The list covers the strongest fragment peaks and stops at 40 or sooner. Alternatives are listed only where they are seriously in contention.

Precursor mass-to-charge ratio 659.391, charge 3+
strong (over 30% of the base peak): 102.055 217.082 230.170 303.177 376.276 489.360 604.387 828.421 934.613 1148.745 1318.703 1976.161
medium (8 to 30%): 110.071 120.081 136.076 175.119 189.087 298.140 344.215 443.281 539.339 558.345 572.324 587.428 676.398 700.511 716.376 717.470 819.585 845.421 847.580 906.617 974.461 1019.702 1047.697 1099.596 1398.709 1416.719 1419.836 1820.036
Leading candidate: [TMT6plex]-K[TMT6plex]LFSLTPAEVEQR
How sure: 0.99
Elemental formula: C84[13C]8H152N20[15N]2O25
Monoisotopic mass: 1975.1508 Da
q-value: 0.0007
Protein: Sorting nexin-17 (SNX17, Q15036)
Position in protein: 63-75
Measured neutral mass: 1975.151 Da
Interpreted peaks: imm E (102.055), imm F (120.081), y1 (175.119), whole tag (230.170), int PAE (298.140), y2 (303.177), b1 (587.428), b2 (700.511), a3 (819.585), y7 (828.421), b3 (847.580), a4 (906.617), b4 (934.613), a5 (1019.702), b5 (1047.697), b6 (1148.745), precursor (1976.161)

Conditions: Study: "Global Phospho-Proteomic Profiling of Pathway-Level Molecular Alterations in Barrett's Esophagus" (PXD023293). The sample was obtained from Homo sapiens. Sample details: material: esophageal biopsy; multiplexed: Barrett's esophagus, paired adjacent normal and non-Barrett's control biopsies. Digestion: trypsin. The peptides were measured on Q Exactive HF-X. These are deconvoluted peaks, so an ion of higher charge, the precursor included, can appear at its 1+ m/z.